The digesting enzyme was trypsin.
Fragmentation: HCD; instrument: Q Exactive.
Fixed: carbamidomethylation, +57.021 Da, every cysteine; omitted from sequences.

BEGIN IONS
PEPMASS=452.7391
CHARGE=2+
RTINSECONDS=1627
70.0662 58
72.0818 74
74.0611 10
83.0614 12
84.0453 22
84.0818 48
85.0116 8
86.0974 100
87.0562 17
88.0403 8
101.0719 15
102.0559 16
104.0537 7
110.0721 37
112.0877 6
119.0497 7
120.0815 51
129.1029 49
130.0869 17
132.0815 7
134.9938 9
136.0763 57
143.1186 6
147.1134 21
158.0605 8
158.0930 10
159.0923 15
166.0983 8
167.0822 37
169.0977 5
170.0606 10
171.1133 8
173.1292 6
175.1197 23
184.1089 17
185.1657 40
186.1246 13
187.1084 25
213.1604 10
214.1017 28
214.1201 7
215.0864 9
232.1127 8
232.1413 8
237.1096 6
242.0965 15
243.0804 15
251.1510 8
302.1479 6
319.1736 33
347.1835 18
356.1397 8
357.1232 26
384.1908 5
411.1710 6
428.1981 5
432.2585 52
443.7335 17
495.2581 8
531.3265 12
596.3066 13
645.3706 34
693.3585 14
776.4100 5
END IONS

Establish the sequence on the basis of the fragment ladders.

For precursor m/z 452.7391 and charge 2+: neutral mass 903.464 Da.

Reading the y ions from the C-terminus, with water plus a proton (19.018) as the start:
y1 175.1197: +156.1019 = R
y2 232.1413: +57.0216 = G
y3 319.1736: +87.0323 = S
y4 432.2585: +113.0849 = L/I
y5 531.3265: +99.0680 = V
y6 645.3706: +114.0441 = N
y7 776.4100: +131.0394 = M
Interval from the last y ion to the full peptide (MH+): 128.06 = Q

Match = QMNVLSGR, mass (calc.) = 903.460 Da. The masses do not tell L from I, so that choice is not read from the ladders.

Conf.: secure
Peaks accounted for: {"72.0818": "Imm-V", "84.0453": "Imm-Q-NH3", "86.0974": "Imm-L/I", "87.0562": "Imm-N", "101.0719": "a_1", "104.0537": "Imm-M", "112.0877": "Imm-R-NH3", "158.0930": "y_1-NH3", "175.1197": "y_1", "232.1127": "a_2", "232.1413": "y_2", "242.0965": "b_2-H2O", "243.0804": "b_2-NH3", "302.1479": "y_3-NH3", "319.1736": "y_3", "356.1397": "b_3-H2O", "357.1232": "b_3-NH3", "432.2585": "y_4", "443.7335": "prec-H2O 2+", "531.3265": "y_5", "645.3706": "y_6", "776.4100": "y_7"}